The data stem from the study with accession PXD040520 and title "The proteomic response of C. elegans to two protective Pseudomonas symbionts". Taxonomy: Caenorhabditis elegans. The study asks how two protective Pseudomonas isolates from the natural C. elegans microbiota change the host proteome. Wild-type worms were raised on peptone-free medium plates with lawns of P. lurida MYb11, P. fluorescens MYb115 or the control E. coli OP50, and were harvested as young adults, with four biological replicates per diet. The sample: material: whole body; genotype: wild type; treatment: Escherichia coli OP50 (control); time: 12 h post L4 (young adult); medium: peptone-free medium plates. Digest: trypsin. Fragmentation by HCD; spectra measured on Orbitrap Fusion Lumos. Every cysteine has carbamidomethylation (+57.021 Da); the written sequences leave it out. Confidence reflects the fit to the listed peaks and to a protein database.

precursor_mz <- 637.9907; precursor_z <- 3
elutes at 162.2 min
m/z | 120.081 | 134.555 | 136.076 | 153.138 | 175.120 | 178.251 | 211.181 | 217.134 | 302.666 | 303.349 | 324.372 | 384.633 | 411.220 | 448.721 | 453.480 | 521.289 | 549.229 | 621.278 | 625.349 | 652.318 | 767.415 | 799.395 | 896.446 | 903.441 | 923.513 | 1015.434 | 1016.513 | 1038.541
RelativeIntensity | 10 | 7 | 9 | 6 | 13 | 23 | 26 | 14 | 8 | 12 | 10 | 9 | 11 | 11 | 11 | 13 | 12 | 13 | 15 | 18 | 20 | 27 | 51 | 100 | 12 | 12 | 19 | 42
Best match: [Gln->pyro-Glu]-QFRPLYDIPFMFQAR
Match confidence: 99%
Chemical formula: C92H130N22O21S; Calculated monoisotopic mass: 1910.9502 Da; Explained intensity: 54%; Bonds covered: 7 of 14; Residues the ladder does not order: Q1-L5, Y6-D7, F12-A14
Matched peaks:
ion	m/z
y1	175.120
y4	521.289
y5	652.318
y6	799.395
y7	896.446
y7++	448.721
b5	625.349
b7	903.441
b8	1016.513
immonium F	120.081
immonium Y	136.076